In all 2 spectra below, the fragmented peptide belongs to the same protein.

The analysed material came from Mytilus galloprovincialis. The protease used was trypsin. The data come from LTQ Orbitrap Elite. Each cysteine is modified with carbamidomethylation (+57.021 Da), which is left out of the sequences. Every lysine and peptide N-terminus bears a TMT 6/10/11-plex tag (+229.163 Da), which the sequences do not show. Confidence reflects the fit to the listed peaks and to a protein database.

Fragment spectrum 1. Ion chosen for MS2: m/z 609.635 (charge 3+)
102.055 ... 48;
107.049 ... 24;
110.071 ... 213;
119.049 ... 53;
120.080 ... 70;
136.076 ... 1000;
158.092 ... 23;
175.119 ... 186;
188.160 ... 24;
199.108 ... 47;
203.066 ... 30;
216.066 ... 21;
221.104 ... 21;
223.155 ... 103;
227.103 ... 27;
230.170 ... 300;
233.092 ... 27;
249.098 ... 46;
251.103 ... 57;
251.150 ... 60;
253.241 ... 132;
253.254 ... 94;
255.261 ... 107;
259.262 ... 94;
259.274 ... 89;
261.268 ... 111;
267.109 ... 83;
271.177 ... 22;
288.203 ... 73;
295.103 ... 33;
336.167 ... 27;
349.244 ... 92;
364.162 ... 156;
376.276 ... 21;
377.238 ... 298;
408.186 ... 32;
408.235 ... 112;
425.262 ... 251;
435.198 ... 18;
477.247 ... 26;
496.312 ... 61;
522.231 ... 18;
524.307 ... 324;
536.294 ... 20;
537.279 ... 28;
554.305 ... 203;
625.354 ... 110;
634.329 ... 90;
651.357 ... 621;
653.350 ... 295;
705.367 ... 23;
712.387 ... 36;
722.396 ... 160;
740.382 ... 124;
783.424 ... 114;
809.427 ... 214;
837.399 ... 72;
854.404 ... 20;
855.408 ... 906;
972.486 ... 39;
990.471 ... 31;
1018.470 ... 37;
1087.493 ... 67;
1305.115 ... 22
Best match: FFESDYSAPEHIR
Posterior probability: 0.99
Could also be: none
Peak identities:
102.055 ... 48 E immonium;
107.049 ... 24 unknown;
110.071 ... 213 H immonium;
119.049 ... 53 unknown;
120.080 ... 70 F immonium;
136.076 ... 1000 Y immonium;
158.092 ... 23 y1-NH3;
175.119 ... 186 y1;
188.160 ... 24 unknown;
199.108 ... 47 internal PE-CO;
203.066 ... 30 internal SD;
216.066 ... 21 unknown;
221.104 ... 21 unknown;
223.155 ... 103 internal HI-CO;
227.103 ... 27 internal PE;
230.170 ... 300 intact tag;
233.092 ... 27 internal YS-H2O;
249.098 ... 46 internal EH-H2O;
251.103 ... 57 internal YS;
251.150 ... 60 internal HI;
253.241 ... 132 unknown;
253.254 ... 94 unknown;
255.261 ... 107 unknown;
259.262 ... 94 unknown;
259.274 ... 89 unknown;
261.268 ... 111 unknown;
267.109 ... 83 internal EH;
271.177 ... 22 y2-NH3;
288.203 ... 73 y2;
295.103 ... 33 unknown;
336.167 ... 27 unknown;
349.244 ... 92 a1;
364.162 ... 156 internal PEH;
376.276 ... 21 unknown;
377.238 ... 298 b1;
408.186 ... 32 unknown;
408.235 ... 112 y3-NH3;
425.262 ... 251 y3;
435.198 ... 18 internal APEH;
477.247 ... 26 internal PEHI;
496.312 ... 61 a2;
522.231 ... 18 unknown;
524.307 ... 324 b2;
536.294 ... 20 y4-H2O;
537.279 ... 28 y4-NH3;
554.305 ... 203 y4;
625.354 ... 110 a3;
634.329 ... 90 y5-NH3;
651.357 ... 621 y5;
653.350 ... 295 b3;
705.367 ... 23 y6-NH3;
712.387 ... 36 a4;
722.396 ... 160 y6;
740.382 ... 124 b4;
783.424 ... 114 unknown;
809.427 ... 214 y7;
837.399 ... 72 b5-H2O;
854.404 ... 20 unknown;
855.408 ... 906 b5;
972.486 ... 39 y8;
990.471 ... 31 a6;
1018.470 ... 37 b6;
1087.493 ... 67 b7-H2O;
1305.115 ... 22 unknown

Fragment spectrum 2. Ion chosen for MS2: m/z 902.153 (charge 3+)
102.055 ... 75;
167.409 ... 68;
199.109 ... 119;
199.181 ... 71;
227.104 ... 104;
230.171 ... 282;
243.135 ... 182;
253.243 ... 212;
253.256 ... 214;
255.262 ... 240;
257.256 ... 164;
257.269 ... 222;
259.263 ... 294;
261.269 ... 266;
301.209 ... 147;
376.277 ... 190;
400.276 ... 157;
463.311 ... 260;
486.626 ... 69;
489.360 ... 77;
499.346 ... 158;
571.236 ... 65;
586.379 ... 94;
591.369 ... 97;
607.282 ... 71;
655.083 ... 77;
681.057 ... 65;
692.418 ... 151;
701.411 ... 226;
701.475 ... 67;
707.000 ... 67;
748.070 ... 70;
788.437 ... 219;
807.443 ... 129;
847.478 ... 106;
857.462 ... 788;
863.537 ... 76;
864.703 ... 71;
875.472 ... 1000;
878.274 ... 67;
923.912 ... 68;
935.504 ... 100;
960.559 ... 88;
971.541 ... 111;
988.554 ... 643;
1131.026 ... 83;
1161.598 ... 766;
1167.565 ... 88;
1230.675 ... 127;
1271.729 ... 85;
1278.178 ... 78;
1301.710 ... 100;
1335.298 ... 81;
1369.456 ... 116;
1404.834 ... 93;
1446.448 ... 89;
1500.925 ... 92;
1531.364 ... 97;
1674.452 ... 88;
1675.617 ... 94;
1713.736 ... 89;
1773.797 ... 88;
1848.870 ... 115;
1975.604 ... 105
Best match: AVVSDSSILEALEPEQDTQSK
Posterior probability: 0.90
Could also be: none
Peak identities:
102.055 ... 75 E immonium;
167.409 ... 68 unknown;
199.109 ... 119 internal EP-CO;
199.181 ... 71 unknown;
227.104 ... 104 internal EP;
230.171 ... 282 intact tag;
243.135 ... 182 internal LE;
253.243 ... 212 unknown;
253.256 ... 214 unknown;
255.262 ... 240 unknown;
257.256 ... 164 unknown;
257.269 ... 222 unknown;
259.263 ... 294 unknown;
261.269 ... 266 unknown;
301.209 ... 147 b1;
376.277 ... 190 y1;
400.276 ... 157 b2;
463.311 ... 260 y2;
486.626 ... 69 unknown;
489.360 ... 77 unknown;
499.346 ... 158 b3;
571.236 ... 65 internal PEQDT;
586.379 ... 94 b4;
591.369 ... 97 y3;
607.282 ... 71 unknown;
655.083 ... 77 unknown;
681.057 ... 65 unknown;
692.418 ... 151 y4;
701.411 ... 226 b5;
701.475 ... 67 unknown;
707.000 ... 67 unknown;
748.070 ... 70 unknown;
788.437 ... 219 b6;
807.443 ... 129 y5;
847.478 ... 106 a7;
857.462 ... 788 b7-H2O;
863.537 ... 76 unknown;
864.703 ... 71 unknown;
875.472 ... 1000 b7;
878.274 ... 67 unknown;
923.912 ... 68 unknown;
935.504 ... 100 y6;
960.559 ... 88 a8;
971.541 ... 111 unknown;
988.554 ... 643 b8;
1131.026 ... 83 unknown;
1161.598 ... 766 y8;
1167.565 ... 88 unknown;
1230.675 ... 127 b10;
1271.729 ... 85 unknown;
1278.178 ... 78 unknown;
1301.710 ... 100 b11;
1335.298 ... 81 unknown;
1369.456 ... 116 unknown;
1404.834 ... 93 unknown;
1446.448 ... 89 unknown;
1500.925 ... 92 unknown;
1531.364 ... 97 unknown;
1674.452 ... 88 unknown;
1675.617 ... 94 unknown;
1713.736 ... 89 unknown;
1773.797 ... 88 unknown;
1848.870 ... 115 unknown;
1975.604 ... 105 unknown

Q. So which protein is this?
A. Nuclear pore complex protein Nup210 (MGAL_10B008439, A0A8B6F7I0).